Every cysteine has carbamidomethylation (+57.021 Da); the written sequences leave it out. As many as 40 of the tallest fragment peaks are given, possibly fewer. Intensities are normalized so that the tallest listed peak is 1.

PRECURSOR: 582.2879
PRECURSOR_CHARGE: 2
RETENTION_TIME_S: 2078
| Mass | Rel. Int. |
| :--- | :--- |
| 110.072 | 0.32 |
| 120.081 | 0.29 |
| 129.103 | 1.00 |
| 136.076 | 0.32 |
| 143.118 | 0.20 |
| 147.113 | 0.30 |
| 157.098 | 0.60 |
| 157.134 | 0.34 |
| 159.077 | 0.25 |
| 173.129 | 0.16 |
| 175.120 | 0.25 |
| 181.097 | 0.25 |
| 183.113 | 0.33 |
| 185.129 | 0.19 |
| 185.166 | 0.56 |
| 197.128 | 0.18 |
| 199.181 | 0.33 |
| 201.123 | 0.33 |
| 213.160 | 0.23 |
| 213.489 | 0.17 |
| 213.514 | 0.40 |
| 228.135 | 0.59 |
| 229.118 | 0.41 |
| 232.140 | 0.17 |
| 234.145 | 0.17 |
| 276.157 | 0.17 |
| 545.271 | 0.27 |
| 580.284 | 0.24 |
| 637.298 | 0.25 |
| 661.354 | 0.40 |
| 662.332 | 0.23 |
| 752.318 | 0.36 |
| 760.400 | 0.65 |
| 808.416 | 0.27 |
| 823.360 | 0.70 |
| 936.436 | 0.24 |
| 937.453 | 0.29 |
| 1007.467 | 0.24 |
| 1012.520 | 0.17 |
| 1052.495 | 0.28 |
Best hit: GVALADFNGDGK
Assignment confidence: 0.99
Mods: none
Calculated monoisotopic mass: 1162.5619 Da
Precursor mass error: -0.5 ppm
Protein: Cartilage acidic protein 1a isoform X1 (crtac1a, A0A8M9Q5Y3)
Measured neutral mass: 1162.561 Da
Ion assignments: 120.081 (F immonium), 129.103 (a2), 147.113 (y1), 157.098 (b2), 228.135 (b3), 545.271 (y11-NH3++), 637.298 (y6), 752.318 (y7), 823.360 (y8), 936.436 (y9), 1007.467 (y10)

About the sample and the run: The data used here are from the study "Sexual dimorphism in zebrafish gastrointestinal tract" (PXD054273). Sample: Danio rerio. Recorded for this sample: material: gastrointestinal tract. Peptides were generated by digestion with trypsin. Peptides were fragmented with HCD and the spectra were recorded on Q Exactive HF.